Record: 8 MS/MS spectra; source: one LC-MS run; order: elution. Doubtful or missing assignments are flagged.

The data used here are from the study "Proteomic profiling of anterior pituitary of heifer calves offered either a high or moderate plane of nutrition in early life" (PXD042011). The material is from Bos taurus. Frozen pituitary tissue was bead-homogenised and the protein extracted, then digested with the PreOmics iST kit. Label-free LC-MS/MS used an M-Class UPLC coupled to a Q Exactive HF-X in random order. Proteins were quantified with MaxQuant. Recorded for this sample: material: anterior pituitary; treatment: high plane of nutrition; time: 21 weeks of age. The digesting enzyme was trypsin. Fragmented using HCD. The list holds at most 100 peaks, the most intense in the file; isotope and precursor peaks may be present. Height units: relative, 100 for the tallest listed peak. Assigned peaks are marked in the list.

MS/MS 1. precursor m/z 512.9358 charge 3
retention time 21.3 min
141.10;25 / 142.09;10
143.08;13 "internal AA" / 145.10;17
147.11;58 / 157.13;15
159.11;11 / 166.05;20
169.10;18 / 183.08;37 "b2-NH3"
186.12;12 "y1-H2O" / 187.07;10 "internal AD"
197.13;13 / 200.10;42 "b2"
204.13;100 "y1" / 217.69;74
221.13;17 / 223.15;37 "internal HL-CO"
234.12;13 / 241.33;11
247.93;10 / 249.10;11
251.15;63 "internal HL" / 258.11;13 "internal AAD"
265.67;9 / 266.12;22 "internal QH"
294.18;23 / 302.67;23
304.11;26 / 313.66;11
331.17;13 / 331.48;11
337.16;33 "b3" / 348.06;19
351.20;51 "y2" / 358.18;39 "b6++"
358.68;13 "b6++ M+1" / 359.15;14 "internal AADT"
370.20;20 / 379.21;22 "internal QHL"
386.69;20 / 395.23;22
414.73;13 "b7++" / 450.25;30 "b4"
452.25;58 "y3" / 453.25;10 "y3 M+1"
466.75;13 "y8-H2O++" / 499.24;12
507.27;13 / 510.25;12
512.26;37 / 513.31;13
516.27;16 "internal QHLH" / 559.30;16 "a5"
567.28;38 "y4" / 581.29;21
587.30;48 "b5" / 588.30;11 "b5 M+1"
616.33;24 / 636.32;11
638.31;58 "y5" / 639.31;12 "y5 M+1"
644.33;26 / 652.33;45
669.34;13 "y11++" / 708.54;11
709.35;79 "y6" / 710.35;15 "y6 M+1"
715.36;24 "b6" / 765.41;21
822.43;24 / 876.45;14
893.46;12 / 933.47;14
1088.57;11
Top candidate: AQHLHQLAADTFK[Carbamidomethyl] (confidence 50%); or AQHLHQLAAD[Carbamidomethyl]TFK (confidence 20%); or something else (confidence 30%)
The fragments leave the site open.

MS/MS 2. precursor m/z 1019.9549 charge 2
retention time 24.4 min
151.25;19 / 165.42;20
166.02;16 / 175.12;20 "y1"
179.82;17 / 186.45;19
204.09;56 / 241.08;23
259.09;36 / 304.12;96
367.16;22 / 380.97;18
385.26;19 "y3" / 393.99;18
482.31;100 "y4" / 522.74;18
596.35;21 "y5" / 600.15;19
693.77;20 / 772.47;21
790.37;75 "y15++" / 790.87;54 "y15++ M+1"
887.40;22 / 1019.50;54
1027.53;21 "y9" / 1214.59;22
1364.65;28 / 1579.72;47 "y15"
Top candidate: EAEEPGPDGESSQENPPLR with an M+1 precursor (confidence 85%); or something else (confidence 15%)
Formula: C83H128N24O36
Calculated mass: 2036.8923 Da
Backbone bonds with an ion: 6 of 18
Protein: MAP kinase-activating death domain protein (MADD, A0AAA9S059)

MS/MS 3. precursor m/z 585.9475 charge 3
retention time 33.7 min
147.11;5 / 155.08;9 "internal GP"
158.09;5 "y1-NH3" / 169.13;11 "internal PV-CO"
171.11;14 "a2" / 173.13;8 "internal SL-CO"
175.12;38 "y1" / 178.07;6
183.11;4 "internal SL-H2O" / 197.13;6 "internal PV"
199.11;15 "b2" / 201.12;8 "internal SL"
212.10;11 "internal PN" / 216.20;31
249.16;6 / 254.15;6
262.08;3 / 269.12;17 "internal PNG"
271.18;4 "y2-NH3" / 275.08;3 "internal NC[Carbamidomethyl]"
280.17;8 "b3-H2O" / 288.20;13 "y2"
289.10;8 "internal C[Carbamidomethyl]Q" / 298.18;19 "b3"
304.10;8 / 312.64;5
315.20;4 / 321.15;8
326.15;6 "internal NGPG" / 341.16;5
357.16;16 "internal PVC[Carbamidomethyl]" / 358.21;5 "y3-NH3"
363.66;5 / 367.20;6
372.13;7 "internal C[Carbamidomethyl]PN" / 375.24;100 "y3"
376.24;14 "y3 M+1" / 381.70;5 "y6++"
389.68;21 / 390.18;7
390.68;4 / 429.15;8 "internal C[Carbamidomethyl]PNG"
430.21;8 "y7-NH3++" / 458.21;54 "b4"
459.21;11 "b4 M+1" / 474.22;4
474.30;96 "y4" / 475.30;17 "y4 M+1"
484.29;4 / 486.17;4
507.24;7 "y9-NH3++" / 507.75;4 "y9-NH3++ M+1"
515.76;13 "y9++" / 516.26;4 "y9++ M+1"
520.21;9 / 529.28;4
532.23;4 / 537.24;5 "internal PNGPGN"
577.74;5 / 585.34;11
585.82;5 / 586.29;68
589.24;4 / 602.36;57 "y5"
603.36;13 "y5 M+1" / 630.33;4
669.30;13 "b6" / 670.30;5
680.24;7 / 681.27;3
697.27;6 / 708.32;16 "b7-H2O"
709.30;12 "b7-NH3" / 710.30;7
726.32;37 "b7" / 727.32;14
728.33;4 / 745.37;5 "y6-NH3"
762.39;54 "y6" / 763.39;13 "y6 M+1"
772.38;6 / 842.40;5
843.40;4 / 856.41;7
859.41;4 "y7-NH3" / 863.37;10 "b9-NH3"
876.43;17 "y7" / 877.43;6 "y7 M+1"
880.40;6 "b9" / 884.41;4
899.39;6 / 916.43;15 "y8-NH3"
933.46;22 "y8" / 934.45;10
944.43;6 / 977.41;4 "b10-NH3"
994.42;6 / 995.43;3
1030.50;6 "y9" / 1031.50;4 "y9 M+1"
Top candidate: TPVC[Carbamidomethyl]PNGPGNC[Carbamidomethyl]QVSLR (confidence 98%)
Formula: C71H118N24O24S2
Calculated mass: 1754.8192 Da
Precursor error: +0.8 ppm
Backbone bonds with an ion: 13 of 15

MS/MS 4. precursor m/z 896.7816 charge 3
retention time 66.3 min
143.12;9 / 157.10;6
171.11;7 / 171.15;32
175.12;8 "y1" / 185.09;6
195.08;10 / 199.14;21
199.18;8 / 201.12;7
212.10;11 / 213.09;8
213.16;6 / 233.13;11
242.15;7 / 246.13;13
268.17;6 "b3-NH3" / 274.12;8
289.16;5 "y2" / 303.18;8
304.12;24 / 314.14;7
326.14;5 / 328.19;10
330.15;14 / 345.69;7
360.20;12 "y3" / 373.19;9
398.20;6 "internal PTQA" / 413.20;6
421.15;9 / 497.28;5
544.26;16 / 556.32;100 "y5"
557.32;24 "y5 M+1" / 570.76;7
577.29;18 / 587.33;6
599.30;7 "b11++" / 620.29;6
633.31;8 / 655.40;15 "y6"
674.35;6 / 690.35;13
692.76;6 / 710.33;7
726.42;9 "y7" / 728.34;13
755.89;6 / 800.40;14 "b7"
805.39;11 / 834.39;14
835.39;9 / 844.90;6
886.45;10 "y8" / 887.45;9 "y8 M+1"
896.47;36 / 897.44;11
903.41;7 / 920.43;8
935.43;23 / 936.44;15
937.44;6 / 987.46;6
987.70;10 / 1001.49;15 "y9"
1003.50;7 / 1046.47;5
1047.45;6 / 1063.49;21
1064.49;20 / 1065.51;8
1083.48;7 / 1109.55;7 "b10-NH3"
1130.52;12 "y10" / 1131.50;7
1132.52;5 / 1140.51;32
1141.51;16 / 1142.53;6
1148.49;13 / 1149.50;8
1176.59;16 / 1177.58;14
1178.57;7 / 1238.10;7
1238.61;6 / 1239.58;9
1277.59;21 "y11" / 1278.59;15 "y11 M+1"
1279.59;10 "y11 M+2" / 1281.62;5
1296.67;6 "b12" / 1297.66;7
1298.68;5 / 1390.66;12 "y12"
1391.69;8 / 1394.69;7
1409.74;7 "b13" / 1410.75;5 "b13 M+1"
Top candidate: KVGWNSQPTQAVIFEDC[Carbamidomethyl]AVPVANR with an M+2 precursor (confidence 80%); or KVGWNSQPTQ[Deamidated]AVIFEDC[Carbamidomethyl]AVPVANR with an M+1 precursor (confidence 10%)
Deamidation and a 13C precursor both add about 1 Da.
Protein: Isobutyryl-CoA dehydrogenase, mitochondrial (ACAD8, Q0NXR6)

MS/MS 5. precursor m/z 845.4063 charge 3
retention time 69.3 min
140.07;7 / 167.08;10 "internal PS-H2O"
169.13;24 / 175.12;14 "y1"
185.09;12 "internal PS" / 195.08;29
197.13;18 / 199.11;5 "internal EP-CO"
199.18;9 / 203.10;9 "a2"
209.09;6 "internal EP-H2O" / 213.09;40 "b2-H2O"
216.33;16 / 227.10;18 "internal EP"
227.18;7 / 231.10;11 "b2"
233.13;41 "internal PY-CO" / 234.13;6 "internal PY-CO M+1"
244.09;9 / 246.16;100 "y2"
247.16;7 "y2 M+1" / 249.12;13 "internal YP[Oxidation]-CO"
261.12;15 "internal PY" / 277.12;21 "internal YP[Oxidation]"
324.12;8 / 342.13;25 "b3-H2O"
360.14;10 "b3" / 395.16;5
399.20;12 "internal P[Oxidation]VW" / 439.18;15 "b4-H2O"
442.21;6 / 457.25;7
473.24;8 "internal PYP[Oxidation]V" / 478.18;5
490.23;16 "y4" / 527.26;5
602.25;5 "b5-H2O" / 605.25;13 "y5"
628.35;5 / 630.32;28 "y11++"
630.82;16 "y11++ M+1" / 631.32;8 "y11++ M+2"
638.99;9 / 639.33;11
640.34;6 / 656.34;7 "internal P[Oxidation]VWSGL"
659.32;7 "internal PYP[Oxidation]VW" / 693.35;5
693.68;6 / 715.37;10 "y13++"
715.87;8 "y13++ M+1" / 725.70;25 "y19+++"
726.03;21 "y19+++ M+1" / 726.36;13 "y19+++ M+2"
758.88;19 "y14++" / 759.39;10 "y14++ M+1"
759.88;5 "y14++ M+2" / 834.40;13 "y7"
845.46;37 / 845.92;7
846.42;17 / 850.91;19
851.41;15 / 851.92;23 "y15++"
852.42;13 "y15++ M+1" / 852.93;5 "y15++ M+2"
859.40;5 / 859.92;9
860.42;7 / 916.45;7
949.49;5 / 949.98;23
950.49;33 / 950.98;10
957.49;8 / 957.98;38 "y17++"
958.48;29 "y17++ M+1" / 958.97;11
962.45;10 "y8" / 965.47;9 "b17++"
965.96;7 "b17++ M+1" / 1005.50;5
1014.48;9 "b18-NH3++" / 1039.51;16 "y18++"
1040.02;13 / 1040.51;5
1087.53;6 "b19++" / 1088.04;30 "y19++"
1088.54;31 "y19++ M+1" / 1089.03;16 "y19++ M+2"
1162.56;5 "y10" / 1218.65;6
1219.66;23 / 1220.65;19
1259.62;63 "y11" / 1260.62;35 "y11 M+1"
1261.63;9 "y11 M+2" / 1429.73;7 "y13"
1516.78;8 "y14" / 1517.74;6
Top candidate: ETEPYP[Oxidation]VWSGLPSLQTKDEDAR (confidence 50%); or ETEPYPVW[Oxidation]SGLPSLQTKDEDAR (confidence 25%); or something else (confidence 25%)
The fragments leave the site open.

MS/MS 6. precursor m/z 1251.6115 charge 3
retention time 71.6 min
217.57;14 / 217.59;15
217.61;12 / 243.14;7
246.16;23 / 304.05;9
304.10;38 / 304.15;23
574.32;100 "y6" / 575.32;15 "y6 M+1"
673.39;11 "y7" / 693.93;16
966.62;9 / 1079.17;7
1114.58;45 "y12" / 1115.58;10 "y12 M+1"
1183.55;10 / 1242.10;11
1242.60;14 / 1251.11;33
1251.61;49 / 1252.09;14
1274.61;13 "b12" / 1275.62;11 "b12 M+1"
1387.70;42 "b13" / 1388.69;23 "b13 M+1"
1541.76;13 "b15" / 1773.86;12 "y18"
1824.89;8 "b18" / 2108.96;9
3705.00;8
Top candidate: AAPPRFPTGTYDLPGPEGPGPFEASQPADSAVPATASK with an M+1 precursor (confidence 60%); or something else (confidence 40%)

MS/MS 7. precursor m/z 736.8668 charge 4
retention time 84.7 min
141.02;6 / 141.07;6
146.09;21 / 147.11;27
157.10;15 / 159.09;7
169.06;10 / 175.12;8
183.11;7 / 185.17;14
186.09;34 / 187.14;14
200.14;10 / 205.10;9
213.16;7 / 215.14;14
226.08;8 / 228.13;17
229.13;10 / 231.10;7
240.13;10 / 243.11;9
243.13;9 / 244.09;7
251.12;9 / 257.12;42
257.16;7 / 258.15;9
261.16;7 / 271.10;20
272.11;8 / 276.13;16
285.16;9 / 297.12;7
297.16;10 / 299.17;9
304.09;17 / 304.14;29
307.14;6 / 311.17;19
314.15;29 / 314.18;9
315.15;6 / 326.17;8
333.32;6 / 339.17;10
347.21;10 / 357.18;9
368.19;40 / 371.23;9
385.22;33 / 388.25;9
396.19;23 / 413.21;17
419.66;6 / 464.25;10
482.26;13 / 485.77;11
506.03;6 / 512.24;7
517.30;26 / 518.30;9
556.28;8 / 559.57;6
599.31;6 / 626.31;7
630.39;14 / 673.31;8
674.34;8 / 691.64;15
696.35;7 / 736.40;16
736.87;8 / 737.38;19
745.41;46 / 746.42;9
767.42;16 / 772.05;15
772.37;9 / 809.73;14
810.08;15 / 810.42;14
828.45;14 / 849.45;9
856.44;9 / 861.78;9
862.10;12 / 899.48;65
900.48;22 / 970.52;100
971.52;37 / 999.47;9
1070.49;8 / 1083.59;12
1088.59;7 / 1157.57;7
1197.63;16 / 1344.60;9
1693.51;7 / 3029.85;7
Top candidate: unknown

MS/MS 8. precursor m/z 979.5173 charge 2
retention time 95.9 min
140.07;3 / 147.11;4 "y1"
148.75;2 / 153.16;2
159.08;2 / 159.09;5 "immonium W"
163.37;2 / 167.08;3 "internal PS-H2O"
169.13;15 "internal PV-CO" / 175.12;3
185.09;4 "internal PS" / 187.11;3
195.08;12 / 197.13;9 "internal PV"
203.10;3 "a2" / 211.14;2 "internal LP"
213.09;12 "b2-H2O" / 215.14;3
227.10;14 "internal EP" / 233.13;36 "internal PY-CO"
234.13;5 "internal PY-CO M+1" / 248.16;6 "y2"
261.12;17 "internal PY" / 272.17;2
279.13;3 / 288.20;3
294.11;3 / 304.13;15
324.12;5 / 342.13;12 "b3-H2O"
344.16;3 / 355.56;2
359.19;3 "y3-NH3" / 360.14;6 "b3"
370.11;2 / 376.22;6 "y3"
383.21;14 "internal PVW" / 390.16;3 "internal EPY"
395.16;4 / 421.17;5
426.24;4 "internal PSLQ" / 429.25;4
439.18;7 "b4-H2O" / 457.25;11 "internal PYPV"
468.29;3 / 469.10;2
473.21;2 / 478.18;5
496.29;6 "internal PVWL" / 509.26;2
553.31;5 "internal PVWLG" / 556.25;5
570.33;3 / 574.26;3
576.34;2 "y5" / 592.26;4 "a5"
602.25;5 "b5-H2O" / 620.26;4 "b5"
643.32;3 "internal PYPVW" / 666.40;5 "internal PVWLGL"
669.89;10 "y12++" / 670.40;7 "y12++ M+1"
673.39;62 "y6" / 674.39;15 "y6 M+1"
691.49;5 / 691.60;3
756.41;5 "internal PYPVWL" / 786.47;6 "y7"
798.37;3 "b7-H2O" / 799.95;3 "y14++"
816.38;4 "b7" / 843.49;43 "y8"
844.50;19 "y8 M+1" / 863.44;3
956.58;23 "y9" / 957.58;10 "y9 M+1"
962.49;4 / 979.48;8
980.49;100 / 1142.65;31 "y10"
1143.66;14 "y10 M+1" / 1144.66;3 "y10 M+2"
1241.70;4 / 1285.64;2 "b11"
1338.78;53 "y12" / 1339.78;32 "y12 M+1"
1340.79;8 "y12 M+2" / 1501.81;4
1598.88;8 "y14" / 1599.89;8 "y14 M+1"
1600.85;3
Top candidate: ETEPYPVWLGLPSLQTK (confidence 75%); or something else (confidence 25%)